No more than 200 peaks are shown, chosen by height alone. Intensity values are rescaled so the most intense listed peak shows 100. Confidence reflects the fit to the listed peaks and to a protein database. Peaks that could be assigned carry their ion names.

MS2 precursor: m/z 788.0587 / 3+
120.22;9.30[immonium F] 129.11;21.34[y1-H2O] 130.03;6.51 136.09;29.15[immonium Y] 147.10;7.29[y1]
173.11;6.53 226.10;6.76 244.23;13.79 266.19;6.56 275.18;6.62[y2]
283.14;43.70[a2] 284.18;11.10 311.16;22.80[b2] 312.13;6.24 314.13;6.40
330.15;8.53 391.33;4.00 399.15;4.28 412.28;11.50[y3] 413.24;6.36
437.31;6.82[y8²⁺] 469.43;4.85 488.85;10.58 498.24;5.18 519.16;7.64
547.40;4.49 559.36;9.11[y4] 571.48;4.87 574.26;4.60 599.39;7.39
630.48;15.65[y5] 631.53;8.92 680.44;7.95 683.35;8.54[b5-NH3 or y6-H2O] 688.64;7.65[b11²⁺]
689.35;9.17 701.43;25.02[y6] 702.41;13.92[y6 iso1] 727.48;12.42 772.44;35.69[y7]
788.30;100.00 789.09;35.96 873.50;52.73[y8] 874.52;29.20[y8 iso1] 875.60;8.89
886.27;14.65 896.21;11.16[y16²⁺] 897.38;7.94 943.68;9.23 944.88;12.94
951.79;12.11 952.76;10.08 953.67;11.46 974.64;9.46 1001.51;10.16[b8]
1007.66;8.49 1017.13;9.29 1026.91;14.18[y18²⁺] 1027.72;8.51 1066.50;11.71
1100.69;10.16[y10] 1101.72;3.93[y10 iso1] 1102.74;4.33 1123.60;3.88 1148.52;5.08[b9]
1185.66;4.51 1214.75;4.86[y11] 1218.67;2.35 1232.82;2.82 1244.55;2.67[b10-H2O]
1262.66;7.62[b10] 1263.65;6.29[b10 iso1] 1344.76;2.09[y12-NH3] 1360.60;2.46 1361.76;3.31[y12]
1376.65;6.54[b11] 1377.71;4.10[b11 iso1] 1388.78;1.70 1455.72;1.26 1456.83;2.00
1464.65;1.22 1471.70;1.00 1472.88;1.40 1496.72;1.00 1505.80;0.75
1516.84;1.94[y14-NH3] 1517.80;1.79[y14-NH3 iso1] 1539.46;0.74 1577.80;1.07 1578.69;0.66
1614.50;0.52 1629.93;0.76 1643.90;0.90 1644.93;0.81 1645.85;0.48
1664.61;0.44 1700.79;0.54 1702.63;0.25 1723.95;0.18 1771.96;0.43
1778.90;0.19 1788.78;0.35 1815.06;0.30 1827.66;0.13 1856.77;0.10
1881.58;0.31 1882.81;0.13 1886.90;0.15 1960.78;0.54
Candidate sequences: {"YFFNKEGDFNNLTAAAFHKK": "99%"}
Mods: none; Molecular formula: C111H156N28O30; Protein match: Periodic tryptophan protein 2 homolog (PWP2, Q15269); Organism: Homo sapiens; Precursor neutral mass: 2361.154 Da; Order taken from the database: Y1-F2, F3-N4, K5-D8

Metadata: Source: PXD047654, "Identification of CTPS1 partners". Origin (species): Homo sapiens. Enzymatic digestion was performed using trypsin. The instrument in this experiment was Orbitrap Fusion; ions were fragmented by HCD. Fragment tolerance: 0.5 m/z.